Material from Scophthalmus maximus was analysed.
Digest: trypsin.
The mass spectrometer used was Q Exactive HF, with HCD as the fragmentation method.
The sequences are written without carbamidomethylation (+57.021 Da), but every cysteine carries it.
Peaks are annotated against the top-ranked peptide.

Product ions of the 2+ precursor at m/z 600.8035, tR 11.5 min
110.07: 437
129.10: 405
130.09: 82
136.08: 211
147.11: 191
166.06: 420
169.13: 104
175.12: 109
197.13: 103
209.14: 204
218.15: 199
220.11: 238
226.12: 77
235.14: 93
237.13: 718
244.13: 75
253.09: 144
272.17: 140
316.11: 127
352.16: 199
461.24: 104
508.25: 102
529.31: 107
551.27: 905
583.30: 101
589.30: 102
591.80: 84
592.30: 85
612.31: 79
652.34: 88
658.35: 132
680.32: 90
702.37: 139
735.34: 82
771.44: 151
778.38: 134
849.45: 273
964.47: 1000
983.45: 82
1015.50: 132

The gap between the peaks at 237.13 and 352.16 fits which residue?
The spacing of 115.03 matches aspartate (D), whose residue mass is 115.03.

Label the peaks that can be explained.
147.11 is y1 +K; 218.15 is y2 +A; 461.24 is y4 +NE; 589.30 is y5 +Q; 702.37 is y6 +L; 849.45 is y7 +F; 964.47 is y8 +D; 551.27 is y9++ +H; 237.13 is b2 +VH; 352.16 is b3 +D; 612.31 is b5 +FL; 129.10 is y1-H2O; 130.09 is y1-NH3; 209.14 is a2; 591.80 is parent-H2O++; 253.09 is HD internal; 110.07 is imm H; 592.30 is parent-H2O++ isotope

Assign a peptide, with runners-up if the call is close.
1. VHDFLQNEAK (confidence 99%)